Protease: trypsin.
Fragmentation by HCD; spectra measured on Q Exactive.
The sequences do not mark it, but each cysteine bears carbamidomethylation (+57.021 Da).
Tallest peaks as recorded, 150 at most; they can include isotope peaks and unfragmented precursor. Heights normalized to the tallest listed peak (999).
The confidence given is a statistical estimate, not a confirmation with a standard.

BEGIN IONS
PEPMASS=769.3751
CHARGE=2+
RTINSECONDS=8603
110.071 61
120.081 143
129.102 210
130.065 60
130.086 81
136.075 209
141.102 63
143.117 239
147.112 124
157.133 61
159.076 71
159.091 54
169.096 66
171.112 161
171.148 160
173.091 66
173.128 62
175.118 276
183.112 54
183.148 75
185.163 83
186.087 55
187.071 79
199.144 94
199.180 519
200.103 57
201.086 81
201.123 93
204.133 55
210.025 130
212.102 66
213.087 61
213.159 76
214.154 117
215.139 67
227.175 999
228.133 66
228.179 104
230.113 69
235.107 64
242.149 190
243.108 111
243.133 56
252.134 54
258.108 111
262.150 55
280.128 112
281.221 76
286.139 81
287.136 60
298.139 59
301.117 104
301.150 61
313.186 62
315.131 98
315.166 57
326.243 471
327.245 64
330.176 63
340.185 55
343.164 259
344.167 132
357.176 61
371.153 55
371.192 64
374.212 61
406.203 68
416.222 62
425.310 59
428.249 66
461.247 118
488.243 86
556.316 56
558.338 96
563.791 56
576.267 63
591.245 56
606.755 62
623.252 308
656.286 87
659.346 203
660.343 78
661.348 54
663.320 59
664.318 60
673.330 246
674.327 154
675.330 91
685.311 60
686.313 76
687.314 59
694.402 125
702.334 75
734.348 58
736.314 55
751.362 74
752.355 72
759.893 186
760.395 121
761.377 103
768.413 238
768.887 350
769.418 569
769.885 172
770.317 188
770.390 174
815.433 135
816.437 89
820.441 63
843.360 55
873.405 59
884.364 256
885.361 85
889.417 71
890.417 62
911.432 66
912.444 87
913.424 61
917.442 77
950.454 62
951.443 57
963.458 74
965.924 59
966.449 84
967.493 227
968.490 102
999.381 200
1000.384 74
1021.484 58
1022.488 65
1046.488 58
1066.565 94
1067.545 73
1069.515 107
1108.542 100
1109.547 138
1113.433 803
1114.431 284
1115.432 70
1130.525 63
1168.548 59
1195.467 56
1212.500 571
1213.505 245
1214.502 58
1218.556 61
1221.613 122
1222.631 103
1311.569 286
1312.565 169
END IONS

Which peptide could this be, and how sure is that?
{"ILVVNDNFGCGSSR": 0.99}

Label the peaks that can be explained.
175.118	y1 +R
262.150	y2 +S
406.203	y4 +GS
623.252	y6 +GC
884.364	y8 +NF
1113.433	y10 +ND
1212.500	y11 +V
606.755	y11^2
1311.569	y12 +V
656.286	y12^2
227.175	b2 +IL
326.243	b3 +V
425.310	b4 +V
1195.467	y11-NH3
199.180	a2
313.186	int VVN
120.081	imm. F
228.179	b2+i
327.245	b3+i
885.361	y8+i
1114.431	y10+i
1115.432	y10+2i
1213.505	y11+i
1214.502	y11+2i
1312.565	y12+i